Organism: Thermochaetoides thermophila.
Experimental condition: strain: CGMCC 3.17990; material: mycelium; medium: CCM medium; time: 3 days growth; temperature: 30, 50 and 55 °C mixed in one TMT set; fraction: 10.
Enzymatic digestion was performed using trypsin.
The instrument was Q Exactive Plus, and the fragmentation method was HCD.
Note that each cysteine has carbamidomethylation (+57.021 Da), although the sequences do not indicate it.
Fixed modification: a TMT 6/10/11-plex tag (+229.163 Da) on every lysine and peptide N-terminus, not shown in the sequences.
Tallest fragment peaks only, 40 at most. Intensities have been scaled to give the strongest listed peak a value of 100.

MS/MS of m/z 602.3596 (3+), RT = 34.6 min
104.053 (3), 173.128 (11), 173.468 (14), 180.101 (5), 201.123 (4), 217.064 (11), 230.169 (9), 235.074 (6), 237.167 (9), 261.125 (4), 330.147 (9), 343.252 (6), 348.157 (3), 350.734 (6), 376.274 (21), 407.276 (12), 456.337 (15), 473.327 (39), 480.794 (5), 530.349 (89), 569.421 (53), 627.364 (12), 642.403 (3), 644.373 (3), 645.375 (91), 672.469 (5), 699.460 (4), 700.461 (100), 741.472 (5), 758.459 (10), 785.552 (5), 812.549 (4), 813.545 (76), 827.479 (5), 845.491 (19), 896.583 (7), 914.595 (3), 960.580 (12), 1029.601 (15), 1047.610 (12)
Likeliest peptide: LIIMLM[Oxidation]SIDGPK, probability 99%
PTMs: oxidation on M6; Chemical formula: C76[13C]8H147N15[15N]2O21S2; Calculated mass: 1804.0608 Da; Precursor error: -2.1 ppm; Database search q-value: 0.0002; Taxon: Chaetomium thermophilum
Peak annotations: 104.053 -> M immonium; 173.128 -> internal SI-CO; 201.123 -> internal SI; 217.064 -> internal M[Oxidation]S-H2O; 230.169 -> intact tag; 235.074 -> internal M[Oxidation]S; 237.167 -> y_2++; 261.125 -> internal LM[Oxidation]; 330.147 -> internal LM[Oxidation]S-H2O; 343.252 -> b_1; 348.157 -> internal LM[Oxidation]S; 376.274 -> y_1; 456.337 -> b_2; 473.327 -> y_2; 530.349 -> y_3; 569.421 -> b_3; 627.364 -> y_4-H2O; 645.375 -> y_4; 672.469 -> a_4; 700.461 -> b_4; 758.459 -> y_5; 785.552 -> a_5; 813.545 -> b_5; 827.479 -> y_6-H2O; 845.491 -> y_6; 896.583 -> b_6-CH4SO; 960.580 -> b_6; 1029.601 -> b_7-H2O; 1047.610 -> b_7